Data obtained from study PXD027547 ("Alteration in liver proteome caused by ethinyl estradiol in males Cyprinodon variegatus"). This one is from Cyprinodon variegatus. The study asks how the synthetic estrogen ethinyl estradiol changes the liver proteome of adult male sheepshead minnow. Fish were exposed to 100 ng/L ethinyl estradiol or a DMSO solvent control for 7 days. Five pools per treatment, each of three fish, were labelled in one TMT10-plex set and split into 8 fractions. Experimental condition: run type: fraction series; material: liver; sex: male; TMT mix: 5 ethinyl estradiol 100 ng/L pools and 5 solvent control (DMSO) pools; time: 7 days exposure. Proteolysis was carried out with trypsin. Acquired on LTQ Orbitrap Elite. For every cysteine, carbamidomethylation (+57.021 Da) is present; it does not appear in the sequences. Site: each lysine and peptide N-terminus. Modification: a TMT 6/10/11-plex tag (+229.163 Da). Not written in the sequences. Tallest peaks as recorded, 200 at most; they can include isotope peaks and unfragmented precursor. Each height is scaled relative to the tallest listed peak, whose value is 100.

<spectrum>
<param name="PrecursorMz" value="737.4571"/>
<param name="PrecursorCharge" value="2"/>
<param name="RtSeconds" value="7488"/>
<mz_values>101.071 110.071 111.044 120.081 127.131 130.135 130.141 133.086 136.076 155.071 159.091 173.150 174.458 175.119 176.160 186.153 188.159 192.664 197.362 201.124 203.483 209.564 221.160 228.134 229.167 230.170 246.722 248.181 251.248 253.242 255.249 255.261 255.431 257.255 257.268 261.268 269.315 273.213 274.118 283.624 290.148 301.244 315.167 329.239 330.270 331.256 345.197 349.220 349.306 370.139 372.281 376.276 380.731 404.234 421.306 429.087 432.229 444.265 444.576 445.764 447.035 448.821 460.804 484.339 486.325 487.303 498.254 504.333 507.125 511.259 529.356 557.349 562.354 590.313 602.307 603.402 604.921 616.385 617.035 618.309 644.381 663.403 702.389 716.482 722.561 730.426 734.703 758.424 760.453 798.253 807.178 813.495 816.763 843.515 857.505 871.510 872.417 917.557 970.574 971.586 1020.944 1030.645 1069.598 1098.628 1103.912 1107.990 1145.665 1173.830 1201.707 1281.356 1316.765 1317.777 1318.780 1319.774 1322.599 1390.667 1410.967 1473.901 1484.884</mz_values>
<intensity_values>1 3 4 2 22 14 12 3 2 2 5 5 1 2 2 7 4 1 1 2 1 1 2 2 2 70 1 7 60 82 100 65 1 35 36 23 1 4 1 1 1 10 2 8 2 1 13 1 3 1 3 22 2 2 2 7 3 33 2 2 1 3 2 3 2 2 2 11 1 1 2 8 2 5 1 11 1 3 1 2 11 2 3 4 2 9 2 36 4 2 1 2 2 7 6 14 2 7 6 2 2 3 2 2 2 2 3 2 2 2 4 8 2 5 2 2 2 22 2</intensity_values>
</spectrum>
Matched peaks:
376.276	y1
504.333	y2
603.402	y3
716.482	y4
917.557	y6
1030.645	y7
1145.665	y8
329.239	b1
444.265	b2
557.349	b3
644.381	b4
758.424	b5
871.510	b6
970.574	b7
1098.628	b8
486.325	y2-18
487.303	y2-17
813.495	y5-17
301.244	a1
529.356	a3
616.385	a4
730.426	a5
843.515	a6
1473.901	precursor
315.167	internal-LSN
101.071	imm. Q
230.170	whole tag
127.131	reporter
130.135	reporter
130.141	reporter
Match: VDLSNIVQK
P(correct): 0.99
Modified residues: only the fixed ones
Formula: C60[13C]8H118N14[15N]2O19
Precursor error: +1.9 ppm
Matched intensity: 37%
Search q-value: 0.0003
Order not fixed by the main ion series: none